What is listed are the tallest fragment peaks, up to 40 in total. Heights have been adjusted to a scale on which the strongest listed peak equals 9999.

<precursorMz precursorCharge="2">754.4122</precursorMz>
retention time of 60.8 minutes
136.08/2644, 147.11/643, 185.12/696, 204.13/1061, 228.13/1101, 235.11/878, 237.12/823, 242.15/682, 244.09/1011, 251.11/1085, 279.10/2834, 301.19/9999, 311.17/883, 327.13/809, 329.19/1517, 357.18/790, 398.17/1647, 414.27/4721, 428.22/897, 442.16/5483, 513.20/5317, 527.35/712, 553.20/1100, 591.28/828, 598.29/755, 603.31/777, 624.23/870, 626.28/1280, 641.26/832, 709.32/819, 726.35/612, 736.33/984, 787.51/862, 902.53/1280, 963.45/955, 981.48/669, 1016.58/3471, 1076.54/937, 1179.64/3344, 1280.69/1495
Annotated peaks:
147.11 y1
204.13 y2
301.19 y3
414.27 y4
527.35 y5
787.51 y7
902.53 y8
1016.58 y9
1179.64 y10
1280.69 y11
228.13 b3
329.19 b4
981.48 b9
311.17 b4-18
963.45 b9-18
1076.54 b10-18
136.08 Imm-Y
Call: GGLTYNDFLILPGK (secure, 99%)

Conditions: For digestion, trypsin was used.